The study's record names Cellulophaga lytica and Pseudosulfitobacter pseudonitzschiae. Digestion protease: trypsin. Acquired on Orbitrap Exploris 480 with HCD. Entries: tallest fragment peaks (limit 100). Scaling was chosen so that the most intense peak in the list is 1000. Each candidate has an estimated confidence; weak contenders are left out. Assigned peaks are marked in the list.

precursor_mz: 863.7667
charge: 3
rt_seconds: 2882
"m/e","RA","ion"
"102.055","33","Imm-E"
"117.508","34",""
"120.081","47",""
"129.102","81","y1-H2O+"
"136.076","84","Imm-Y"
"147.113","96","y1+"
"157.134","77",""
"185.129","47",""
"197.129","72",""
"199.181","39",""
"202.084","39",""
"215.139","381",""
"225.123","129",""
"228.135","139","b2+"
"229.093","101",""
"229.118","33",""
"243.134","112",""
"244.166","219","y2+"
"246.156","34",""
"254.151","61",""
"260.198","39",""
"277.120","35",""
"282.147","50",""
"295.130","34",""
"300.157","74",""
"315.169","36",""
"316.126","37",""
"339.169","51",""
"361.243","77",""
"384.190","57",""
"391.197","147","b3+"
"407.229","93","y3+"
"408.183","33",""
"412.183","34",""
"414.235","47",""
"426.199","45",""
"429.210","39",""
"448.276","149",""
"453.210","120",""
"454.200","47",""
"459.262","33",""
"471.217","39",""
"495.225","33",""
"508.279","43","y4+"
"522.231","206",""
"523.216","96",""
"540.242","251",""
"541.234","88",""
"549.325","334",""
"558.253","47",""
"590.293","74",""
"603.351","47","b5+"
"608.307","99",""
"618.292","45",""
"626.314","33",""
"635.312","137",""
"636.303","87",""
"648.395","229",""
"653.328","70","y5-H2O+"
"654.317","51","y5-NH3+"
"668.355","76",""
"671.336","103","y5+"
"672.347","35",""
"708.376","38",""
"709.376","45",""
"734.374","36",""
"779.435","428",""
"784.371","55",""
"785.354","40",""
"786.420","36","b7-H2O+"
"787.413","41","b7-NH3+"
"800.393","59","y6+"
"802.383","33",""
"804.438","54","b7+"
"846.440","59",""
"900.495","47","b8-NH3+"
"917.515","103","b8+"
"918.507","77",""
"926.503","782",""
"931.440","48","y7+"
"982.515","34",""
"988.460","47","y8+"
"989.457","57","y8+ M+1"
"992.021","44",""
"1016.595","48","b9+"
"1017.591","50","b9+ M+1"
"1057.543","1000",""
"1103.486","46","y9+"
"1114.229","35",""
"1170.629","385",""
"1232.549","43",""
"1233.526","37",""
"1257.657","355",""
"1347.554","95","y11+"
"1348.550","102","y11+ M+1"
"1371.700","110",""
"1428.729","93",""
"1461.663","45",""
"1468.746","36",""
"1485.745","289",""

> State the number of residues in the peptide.
Its length is 22 residues.

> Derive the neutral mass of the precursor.
2588.278 Da, found by subtracting 1.00728 from the m/z and multiplying the difference by 3.

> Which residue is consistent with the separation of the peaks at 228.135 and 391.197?
Difference 163.062, in line with tyrosine (Y) (residue mass 163.063).

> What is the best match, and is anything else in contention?
LNYIVSNIVLIDEDGMEYTYPK (high)

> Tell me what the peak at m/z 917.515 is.
The ion observed at m/z 917.515 is b8+. It represents the first 8 residues (LNYIVSNI), charge 1+.

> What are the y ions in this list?
y1, y2, y3, y4, y5, y6, y7, y8, y9 and y11.

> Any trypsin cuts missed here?
Missed sites: 0.

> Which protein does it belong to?
Copper-binding protein MbnP-like domain-containing protein (Celly_0910, F0RDJ4, Cellulophaga lytica), residues 70 to 91.